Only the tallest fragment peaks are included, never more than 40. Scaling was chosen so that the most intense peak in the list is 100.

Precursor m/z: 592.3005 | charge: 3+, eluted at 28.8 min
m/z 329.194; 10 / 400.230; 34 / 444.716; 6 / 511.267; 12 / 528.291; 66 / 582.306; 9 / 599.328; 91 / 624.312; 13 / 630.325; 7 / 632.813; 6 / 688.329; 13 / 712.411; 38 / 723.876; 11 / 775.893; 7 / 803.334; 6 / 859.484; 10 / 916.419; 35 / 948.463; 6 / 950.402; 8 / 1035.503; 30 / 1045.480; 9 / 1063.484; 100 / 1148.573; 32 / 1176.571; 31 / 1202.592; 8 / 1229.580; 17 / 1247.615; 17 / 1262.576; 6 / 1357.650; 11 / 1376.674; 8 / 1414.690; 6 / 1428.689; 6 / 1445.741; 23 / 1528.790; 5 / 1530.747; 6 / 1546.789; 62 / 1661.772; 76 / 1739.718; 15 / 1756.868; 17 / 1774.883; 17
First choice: LDTWRDEFLAQAGPR (99%)
PTMs: none
Chemical formula: C79H119N23O24
Bonds covered: 10 of 14
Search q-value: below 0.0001
Observed mass: 1773.880 Da
Order not shown by the fragments: R5-E7, G13-R15
Peak assignments: 329.194 (y_3), 400.230 (y_4), 511.267 (y_5-NH3), 528.291 (y_5), 582.306 (y_6-NH3), 599.328 (y_6), 624.312 (b_10++), 630.325 (y_11++), 688.329 (b_11++), 712.411 (y_7), 859.484 (y_8), 916.419 (b_7), 1045.480 (b_8-H2O), 1063.484 (b_8), 1148.573 (a_9), 1176.571 (b_9), 1229.580 (b_10-H2O), 1247.615 (b_10), 1357.650 (b_11-H2O), 1428.689 (b_12-H2O), 1445.741 (y_12), 1528.790 (y_13-H2O), 1546.789 (y_13), 1661.772 (y_14), 1774.883 (parent)

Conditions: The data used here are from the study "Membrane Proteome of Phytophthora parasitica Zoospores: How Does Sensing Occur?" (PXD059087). This sample is of Phytophthora nicotianae origin. Sample details: material: zoospore flagella membrane fraction; time: zoospore stage; medium: V8 liquid medium, then 2% water agar for 7 days, zoospores released in water; extract: membrane-enriched (Mem-PER), SDS-PAGE gel band in-gel tryptic digest. The proteins had been digested by trypsin. Spectra from timsTOF Pro.